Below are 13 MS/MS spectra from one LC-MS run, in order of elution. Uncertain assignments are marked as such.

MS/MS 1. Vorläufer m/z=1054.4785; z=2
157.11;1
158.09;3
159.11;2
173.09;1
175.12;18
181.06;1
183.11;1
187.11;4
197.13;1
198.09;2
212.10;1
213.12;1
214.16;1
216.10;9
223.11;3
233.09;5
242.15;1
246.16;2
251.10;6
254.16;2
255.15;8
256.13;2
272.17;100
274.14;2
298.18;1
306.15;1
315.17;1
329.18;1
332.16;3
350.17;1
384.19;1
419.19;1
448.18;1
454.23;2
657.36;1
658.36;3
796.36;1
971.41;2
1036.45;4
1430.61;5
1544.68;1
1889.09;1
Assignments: y1 (175.12), y2 (272.17), y8 (971.41), y13 (1430.61), b2 (251.10), b3 (350.17), y1-H2O (157.11), y1-NH3 (158.09), y2-H2O (254.16), y2-NH3 (255.15), b2-H2O (233.09), b3-H2O (332.16), b4-H2O (419.19), a2 (223.11), internal SV-CO (159.11), internal TA (173.09), internal SV (187.11), internal SQ-H2O (198.09), internal QI-CO (214.16), internal SQ (216.10), internal QI (242.15), internal SVS-H2O (256.13), internal SVS (274.14), internal TGF (306.15), internal VSQ (315.17), internal SQI (329.18)
Rank 1: YSVSQIGTAETGFYC[Carbamidomethyl]GDPR, 90%
Modified residues: carbamidomethylation on C15; Theoretical neutral mass: 2106.9317 Da; Error: +5.1 ppm

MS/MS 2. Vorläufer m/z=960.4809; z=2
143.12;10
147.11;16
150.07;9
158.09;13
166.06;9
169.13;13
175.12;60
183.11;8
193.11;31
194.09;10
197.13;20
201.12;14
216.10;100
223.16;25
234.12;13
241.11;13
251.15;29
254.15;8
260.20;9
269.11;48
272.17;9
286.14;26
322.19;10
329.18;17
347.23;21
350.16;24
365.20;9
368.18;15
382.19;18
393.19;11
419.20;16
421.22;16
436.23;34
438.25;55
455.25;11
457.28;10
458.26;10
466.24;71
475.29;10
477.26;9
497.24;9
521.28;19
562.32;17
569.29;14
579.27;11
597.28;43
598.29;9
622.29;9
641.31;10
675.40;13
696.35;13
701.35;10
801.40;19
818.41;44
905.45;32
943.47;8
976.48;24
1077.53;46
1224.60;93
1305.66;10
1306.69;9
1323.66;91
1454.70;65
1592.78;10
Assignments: y1 (175.12), y2 (322.19), y3 (436.23), y5 (622.29), y7 (818.41), y8 (905.45), y9 (976.48), y10 (1077.53), y11 (1224.60), y12 (1323.66), y13 (1454.70), b2 (216.10), b3 (329.18), b4 (466.24), b5 (597.28), b6 (696.35), y1-NH3 (158.09), y3-NH3 (419.20), y7-NH3 (801.40), y12-H2O (1305.66), b5-H2O (579.27), b12-NH3++ (641.31), a4 (438.25), internal PV-CO (169.13), internal PV (197.13), internal LH-CO (223.16), internal HM-CO (241.11), internal LH (251.15), internal PVG (254.15), internal HM (269.11), internal VGE (286.14), internal NLH (365.20), internal HMV (368.18), internal LHM (382.19), internal PVGEN (497.24)
Rank 1: TNLHMVFTASPVGENFR, 99%
Modified residues: none; Theoretical neutral mass: 1918.9360 Da; Error: +5.9 ppm

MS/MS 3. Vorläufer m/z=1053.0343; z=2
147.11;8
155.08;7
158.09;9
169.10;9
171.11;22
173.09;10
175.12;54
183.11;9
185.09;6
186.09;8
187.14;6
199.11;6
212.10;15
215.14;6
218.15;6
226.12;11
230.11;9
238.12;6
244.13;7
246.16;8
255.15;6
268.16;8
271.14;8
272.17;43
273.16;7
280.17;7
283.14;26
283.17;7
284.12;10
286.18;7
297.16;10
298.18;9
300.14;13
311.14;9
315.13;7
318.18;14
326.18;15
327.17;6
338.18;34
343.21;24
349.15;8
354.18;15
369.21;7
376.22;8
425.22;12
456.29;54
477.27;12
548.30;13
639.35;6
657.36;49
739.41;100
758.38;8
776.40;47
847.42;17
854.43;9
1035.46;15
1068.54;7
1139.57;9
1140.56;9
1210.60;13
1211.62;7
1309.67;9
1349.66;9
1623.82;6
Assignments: y1 (147.11), y2 (218.15), y4 (376.22), y5 (477.27), y6 (548.30), y8 (776.40), y9 (847.42), y14 (1349.66), b3 (271.14), b7 (657.36), y8-H2O (758.38), b4-H2O (354.18), b5-H2O (425.22), b7-H2O (639.35), b8-NH3 (739.41), internal ATG-H2O (212.10), internal VGS-H2O (226.12), internal ATG (230.11), internal VGS (244.13), internal TAL-H2O (268.16), internal TAL (286.18), internal APM (300.14)
Rank 1: AAQTALTVGSTAWAPMATGTAK, 90%
Modified residues: none; Theoretical neutral mass: 2104.0623 Da; Error: -3.9 ppm

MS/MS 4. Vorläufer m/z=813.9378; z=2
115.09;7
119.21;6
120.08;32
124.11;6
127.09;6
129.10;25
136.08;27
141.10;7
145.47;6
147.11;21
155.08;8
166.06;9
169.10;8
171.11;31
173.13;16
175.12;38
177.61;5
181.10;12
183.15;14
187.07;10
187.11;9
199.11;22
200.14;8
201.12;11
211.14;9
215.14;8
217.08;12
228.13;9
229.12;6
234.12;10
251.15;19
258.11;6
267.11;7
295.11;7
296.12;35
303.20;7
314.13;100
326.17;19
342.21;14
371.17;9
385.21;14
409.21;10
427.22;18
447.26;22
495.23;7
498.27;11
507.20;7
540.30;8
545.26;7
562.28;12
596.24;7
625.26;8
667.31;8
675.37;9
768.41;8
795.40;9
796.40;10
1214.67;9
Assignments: y1 (147.11), y3 (303.20), y5 (447.26), y6 (562.28), y7 (675.37), y12 (1214.67), b2 (199.11), b3 (314.13), y1-H2O (129.10), y6-NH3 (545.26), b2-H2O (181.10), b3-H2O (296.12), a2 (171.11), internal PLD (326.17), internal PLDT (427.22), internal PLDTI (540.30)
Rank 1: PTDVPLDTILDGSGVK, 99%
Modified residues: none; Theoretical neutral mass: 1625.8512 Da; Error: +6.0 ppm

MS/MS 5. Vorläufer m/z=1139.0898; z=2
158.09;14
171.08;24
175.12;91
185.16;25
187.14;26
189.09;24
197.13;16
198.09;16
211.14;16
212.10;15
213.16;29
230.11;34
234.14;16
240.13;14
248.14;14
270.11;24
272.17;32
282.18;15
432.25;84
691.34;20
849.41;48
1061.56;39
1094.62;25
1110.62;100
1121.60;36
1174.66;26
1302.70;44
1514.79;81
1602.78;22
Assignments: y1 (175.12), y4 (432.25), y7 (691.34), y9 (849.41), y11 (1061.56), y12 (1174.66), y14 (1302.70), y16 (1514.79), b2 (213.16), y1-NH3 (158.09), b3-H2O (282.18), a2 (185.16), internal ST-H2O (171.08), internal ST (189.09), internal TQ-H2O (212.10), internal TQ (230.11), internal PDG (270.11)
Rank 1: VLSTQFSPDGALLVSASGDGSLR, 90%
Modified residues: none; Theoretical neutral mass: 2276.1648 Da; Error: +0.1 ppm

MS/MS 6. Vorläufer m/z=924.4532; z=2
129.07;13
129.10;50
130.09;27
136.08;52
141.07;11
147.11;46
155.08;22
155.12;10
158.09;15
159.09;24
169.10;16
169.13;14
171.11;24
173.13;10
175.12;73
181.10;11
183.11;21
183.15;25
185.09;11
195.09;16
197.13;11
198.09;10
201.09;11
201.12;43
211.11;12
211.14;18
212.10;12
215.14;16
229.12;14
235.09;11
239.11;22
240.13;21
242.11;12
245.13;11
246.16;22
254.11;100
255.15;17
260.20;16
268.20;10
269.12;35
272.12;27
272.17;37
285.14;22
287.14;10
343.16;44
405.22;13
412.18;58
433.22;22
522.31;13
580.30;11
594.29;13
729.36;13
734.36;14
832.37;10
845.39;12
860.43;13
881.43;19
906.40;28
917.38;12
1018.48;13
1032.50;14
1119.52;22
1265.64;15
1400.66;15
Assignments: y1 (147.11), y2 (260.20), y6 (734.36), y7 (881.43), y8 (1018.48), y9 (1119.52), b2 (272.12), b3 (343.16), b6 (729.36), y1-H2O (129.10), y1-NH3 (130.09), b2-H2O (254.11), b4-H2O (412.18), internal QAS-H2O (269.12), internal QAS (287.14), imm W (159.09)
Rank 1: [Acetyl]-TQASLWTHFTEDELK, 99%
Modified residues: acetylation on the N-terminus; Theoretical neutral mass: 1846.8737 Da; Error: +9.8 ppm

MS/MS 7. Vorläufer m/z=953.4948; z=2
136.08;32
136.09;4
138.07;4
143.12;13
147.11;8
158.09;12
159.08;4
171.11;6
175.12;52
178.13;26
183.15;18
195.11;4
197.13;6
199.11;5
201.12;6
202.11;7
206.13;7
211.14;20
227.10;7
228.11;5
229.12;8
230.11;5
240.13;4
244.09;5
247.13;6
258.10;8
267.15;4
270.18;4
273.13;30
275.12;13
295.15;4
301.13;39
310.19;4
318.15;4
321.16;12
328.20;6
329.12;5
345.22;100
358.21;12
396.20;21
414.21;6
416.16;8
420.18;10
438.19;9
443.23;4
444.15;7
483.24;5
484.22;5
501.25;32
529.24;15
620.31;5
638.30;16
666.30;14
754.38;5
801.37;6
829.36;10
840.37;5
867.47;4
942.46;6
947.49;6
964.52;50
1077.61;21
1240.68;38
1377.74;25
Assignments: y1 (175.12), y3 (345.22), y6 (754.38), y7 (867.47), y8 (964.52), y9 (1077.61), y10 (1240.68), y11 (1377.74), b2 (229.12), b4 (529.24), b5 (666.30), b6 (829.36), b7 (942.46), y1-NH3 (158.09), y3-NH3 (328.20), y4-NH3 (443.23), y8-NH3 (947.49), a2 (201.12), a4 (501.25), a5 (638.30), a6 (801.37), internal GI-CO (143.12), internal GI (171.11), internal LP-CO (183.15), internal LP (211.14), internal HH-CO (247.13), internal YH-CO (273.13), internal HH (275.12), internal YH (301.13), internal PIF (358.21), internal HYL (414.21), internal DYH (416.16), internal YHH (438.19), internal PIFFD (620.31), imm Y (136.08)
Rank 1: LDYHHYLPIFFDGIR, 99%
Modified residues: none; Theoretical neutral mass: 1904.9574 Da; Error: +9.3 ppm

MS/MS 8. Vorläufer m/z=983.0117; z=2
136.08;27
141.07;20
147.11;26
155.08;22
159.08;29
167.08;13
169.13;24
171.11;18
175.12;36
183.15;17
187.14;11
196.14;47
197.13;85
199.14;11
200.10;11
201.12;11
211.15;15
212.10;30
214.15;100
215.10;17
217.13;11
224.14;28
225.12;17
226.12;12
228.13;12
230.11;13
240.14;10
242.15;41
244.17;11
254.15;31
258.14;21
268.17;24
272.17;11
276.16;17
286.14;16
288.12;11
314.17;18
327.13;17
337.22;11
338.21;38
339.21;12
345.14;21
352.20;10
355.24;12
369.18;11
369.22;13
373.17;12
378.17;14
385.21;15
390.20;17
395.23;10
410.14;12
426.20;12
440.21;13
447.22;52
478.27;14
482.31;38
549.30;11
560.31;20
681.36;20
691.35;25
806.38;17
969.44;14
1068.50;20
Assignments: y1 (147.11), y2 (276.16), y3 (390.20), y4 (447.22), y5 (560.31), y6 (691.35), y7 (806.38), y8 (969.44), y9 (1068.50), b2 (242.15), b3 (355.24), y2-H2O (258.14), y3-NH3 (373.17), b2-H2O (224.14), b2-NH3 (225.12), b3-H2O (337.22), b3-NH3 (338.21), b4-NH3 (395.23), b7-H2O (681.36), a2 (214.15), internal GT-H2O (141.07), internal GT (159.08), internal LG (171.11), internal VV (199.14), internal GTA-H2O (212.10), internal DV (215.10), internal GTA (230.11), internal ADV (286.14), internal TAD (288.12), internal DVV (314.17), internal GTAD (345.14), internal VYD (378.17), internal ADVV (385.21), internal YDM (410.14), imm Y (136.08)
Rank 1: QLLGTADVVVYDMLGNEK, 99%
Modified residues: none; Theoretical neutral mass: 1963.9925 Da; Error: +8.3 ppm

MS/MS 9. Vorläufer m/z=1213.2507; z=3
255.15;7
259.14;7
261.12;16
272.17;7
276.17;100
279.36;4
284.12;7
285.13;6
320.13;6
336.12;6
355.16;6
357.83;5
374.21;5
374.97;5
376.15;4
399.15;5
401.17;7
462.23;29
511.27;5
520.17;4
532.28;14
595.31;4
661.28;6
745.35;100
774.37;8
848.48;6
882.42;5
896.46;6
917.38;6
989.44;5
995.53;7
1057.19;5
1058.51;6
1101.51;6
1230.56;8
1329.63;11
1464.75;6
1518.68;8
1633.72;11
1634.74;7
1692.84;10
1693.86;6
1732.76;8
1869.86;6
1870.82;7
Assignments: y2 (276.17), y4 (462.23), y7 (745.35), y9 (917.38), y11 (1101.51), y15 (1518.68), y16 (1633.72), y17 (1732.76), y18 (1869.86), b4 (401.17), b6 (661.28), b7 (774.37), b9 (1058.51), b11 (1230.56), b12 (1329.63), y2-NH3 (259.14), internal PY (261.12), internal DPA (284.12), internal HF (285.13), internal FGD (320.13), internal PADA (355.16), internal PYI (374.21), internal DPY (376.15), internal ADDP (399.15), internal PYIH (511.27)
Rank 1: VADDPYIHFGDVVQLVHVDTGC[Carbamidomethyl]VLAGDPADADTR, 90%
Modified residues: carbamidomethylation on C22; Theoretical neutral mass: 3636.7155 Da; Error: +4.1 ppm

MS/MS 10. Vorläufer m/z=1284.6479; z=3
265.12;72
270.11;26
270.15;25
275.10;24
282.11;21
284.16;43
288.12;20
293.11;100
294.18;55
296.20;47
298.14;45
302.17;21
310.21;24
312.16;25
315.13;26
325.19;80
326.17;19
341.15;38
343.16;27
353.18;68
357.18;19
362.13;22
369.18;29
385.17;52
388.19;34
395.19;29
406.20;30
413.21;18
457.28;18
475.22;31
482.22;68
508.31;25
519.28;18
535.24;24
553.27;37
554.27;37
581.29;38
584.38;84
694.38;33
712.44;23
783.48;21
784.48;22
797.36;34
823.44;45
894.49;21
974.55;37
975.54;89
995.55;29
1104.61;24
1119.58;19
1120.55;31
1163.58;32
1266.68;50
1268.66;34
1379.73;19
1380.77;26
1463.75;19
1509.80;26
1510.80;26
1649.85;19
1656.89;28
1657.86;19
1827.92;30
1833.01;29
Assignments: y2 (294.18), y4 (508.31), y6 (694.38), y8 (894.49), y9 (995.55), y17 (1833.01), b2 (293.11), b3 (406.20), b4 (535.24), b2-H2O (275.10), b3-H2O (388.19), a2 (265.12), internal AES-H2O (270.11), internal SPV (284.16), internal AES (288.12), internal PVV (296.20), internal PAE (298.14), internal TSL (302.17), internal NAE (315.13), internal ESPV (413.21), internal PAESPV (581.29)
Rank 1: EYIETSLPAESPVVYGM[Oxidation]HPNAELSLLTSLGETLFK, 90%
Modified residues: oxidation on M17; Theoretical neutral mass: 3850.9227 Da; Error: -0.2 ppm

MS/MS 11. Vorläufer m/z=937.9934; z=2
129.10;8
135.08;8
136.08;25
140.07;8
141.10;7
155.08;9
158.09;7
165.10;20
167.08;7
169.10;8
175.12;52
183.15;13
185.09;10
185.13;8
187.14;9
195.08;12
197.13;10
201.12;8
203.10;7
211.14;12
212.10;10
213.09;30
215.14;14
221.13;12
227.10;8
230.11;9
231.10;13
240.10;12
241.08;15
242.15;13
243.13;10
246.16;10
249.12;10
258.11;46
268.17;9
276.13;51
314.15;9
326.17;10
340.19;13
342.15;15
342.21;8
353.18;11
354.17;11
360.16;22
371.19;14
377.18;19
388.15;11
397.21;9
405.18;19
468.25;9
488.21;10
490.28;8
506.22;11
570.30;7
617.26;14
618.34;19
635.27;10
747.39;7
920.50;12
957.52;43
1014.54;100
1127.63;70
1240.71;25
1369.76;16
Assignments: y1 (175.12), y2 (246.16), y4 (490.28), y5 (618.34), y6 (747.39), y8 (957.52), y9 (1014.54), y10 (1127.63), y11 (1240.71), y12 (1369.76), b2 (231.10), b4 (506.22), b5 (635.27), y1-NH3 (158.09), b2-H2O (213.09), b3-H2O (360.16), b4-H2O (488.21), b5-H2O (617.26), a2 (203.10), internal GP (155.08), internal PL-CO (183.15), internal PL (211.14), internal EI-CO (215.14), internal TF-CO (221.13), internal QE-CO (230.11), internal QE-H2O (240.10), internal QL (242.15), internal EI (243.13), internal TF (249.12), internal QE (258.11), internal LGP (268.17), internal FQ (276.13), internal PLE (340.19), internal QEI-H2O (353.18), internal QEI (371.19), internal TFQ (377.18), internal GPLE (397.21), internal FQE (405.18), internal PLEQ (468.25)
Rank 1: ETFQEILGPLEQLMAR, 99%
Modified residues: none; Theoretical neutral mass: 1873.9608 Da; Error: +6.1 ppm

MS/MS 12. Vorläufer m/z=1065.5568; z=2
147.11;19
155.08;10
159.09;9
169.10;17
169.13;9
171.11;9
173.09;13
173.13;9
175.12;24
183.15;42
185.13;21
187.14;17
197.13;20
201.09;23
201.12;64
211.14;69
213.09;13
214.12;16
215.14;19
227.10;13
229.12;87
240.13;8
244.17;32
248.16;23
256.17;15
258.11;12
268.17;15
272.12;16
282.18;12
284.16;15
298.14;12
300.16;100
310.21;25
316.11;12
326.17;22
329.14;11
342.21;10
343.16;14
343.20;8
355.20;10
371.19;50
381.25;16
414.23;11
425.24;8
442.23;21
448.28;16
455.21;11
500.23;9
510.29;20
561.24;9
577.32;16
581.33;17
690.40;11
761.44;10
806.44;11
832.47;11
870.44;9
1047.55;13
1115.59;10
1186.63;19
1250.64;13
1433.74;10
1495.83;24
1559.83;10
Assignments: y1 (147.11), y2 (248.16), y4 (448.28), y5 (577.32), y6 (690.40), y7 (761.44), y8 (832.47), y12 (1250.64), y15 (1559.83), b2 (229.12), b3 (300.16), b4 (371.19), b5 (442.23), y11-CH4SO (1115.59), y12-CH4SO (1186.63), y15-CH4SO (1495.83), a2 (201.12), a5 (414.23), internal AAA (214.12), internal LAA (256.17), internal AAE (272.12), internal AEP (298.14), internal PLV (310.21), internal AAAE (343.16), internal PLVA (381.25), internal PLVAE (510.29), internal PLVAEA (581.33)
Rank 1: DLAAAEPLVAEAM[Oxidation]AALETVTK, 99%
Modified residues: oxidation on M13; Theoretical neutral mass: 2129.0926 Da; Error: +3.0 ppm

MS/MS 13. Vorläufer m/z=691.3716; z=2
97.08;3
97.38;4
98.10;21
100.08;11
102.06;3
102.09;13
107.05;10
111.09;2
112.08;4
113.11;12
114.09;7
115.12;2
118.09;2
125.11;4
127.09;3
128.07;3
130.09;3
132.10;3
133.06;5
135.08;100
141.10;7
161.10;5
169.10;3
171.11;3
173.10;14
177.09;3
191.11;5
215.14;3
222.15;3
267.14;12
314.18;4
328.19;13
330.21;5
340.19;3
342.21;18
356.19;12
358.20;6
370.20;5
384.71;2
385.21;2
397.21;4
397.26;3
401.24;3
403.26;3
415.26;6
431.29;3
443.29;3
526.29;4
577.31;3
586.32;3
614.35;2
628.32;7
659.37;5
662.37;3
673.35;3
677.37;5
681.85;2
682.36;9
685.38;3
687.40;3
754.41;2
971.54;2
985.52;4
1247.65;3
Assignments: b2 (171.11), b5 (356.19), b7 (526.29), b11-H2O (985.52), p-H2O++ (682.36)
Rank 1: LGGGAVASVQYGFR, 60% / none of these, 40%

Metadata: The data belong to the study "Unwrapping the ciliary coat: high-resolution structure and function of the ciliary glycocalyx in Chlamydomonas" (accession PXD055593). The sample was taken from Chlamydomonas reinhardtii. Conditions of this sample: strain: M32; genotype: wild type; material: isolated cilia. The digestion used trypsin. The instrument was Q Exactive HF, and the fragmentation method was HCD.